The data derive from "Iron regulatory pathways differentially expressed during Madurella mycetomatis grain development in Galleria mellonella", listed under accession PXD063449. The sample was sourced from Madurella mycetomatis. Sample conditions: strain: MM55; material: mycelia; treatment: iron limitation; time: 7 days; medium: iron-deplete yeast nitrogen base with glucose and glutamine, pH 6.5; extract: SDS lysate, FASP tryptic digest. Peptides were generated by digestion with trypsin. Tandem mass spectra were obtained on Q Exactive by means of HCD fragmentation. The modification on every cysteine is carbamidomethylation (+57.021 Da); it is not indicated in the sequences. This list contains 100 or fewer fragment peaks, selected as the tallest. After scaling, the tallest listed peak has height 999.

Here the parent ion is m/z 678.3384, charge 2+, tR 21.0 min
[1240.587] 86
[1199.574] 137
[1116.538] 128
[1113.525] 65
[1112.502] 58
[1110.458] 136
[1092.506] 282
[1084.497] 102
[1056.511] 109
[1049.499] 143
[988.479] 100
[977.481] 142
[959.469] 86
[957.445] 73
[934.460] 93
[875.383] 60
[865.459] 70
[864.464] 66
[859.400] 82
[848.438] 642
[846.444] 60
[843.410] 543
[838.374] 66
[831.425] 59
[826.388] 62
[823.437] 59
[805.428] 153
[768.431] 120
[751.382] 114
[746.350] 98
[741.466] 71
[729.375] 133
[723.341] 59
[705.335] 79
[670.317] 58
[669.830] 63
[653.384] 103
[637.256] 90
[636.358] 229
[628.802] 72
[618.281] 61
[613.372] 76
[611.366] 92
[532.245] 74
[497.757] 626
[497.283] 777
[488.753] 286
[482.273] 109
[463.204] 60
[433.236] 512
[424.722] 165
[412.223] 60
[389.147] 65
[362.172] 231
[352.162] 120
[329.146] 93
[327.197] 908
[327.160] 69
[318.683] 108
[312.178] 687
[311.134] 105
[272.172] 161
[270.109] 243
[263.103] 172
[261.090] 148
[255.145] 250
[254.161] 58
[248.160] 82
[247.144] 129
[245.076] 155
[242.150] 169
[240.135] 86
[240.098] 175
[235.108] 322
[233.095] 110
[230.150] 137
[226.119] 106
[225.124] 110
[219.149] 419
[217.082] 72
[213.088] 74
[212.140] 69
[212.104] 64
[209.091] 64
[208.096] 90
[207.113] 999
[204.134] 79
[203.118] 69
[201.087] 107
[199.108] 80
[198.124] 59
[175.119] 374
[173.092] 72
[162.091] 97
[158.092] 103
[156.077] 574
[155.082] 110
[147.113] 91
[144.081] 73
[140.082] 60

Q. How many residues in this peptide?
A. 11 residues.

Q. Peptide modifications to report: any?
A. Negative.

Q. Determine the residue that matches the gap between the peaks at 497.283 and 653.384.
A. A gap of 156.101 fits arginine (R), residue mass 156.101.

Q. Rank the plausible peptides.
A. VFDEPDRPQPR, probability 0.99

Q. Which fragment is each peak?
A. 327.197 is y(5)++, 497.283 is y(4), 848.438 is y(7)-NH3, 497.757 is y(8)++, 433.236 is y(7)++, 219.149 is a(2), 175.119 is y(1), 235.108 is int. FD-CO, 488.753 is y(8)-H2O++, 1092.506 is y(9)-NH3, 255.145 is y(2)-NH3, 362.172 is b(3), 636.358 is y(5)-NH3, 263.103 is int. FD, 424.722 is y(7)-NH3++, 272.172 is y(2), 245.076 is int. DE, 977.481 is y(8)-NH3, 247.144 is b(2), 751.382 is y(6)-NH3, 1056.511 is a(9), 318.683 is y(5)-NH3++, 226.119 is int. PQ, 653.384 is y(5), 158.092 is y(1)-NH3, 1084.497 is b(9), 859.400 is b(7), 213.088 is int. PD, 628.802 is y(10)++, 217.082 is int. DE-CO, 865.459 is y(7), 669.830 is p-NH3++, 198.124 is int. PQ-CO, 254.161 is y(2)-H2O

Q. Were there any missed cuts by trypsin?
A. No site was missed.

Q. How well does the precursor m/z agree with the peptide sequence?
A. Error -0.5 ppm vs. calculated m/z 678.3388.

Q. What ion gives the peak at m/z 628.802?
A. m/z 628.802 = y(10)++; the last 10 residues (FDEPDRPQPR), charge 2+.

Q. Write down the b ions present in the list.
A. b2, b3, b7 and b9.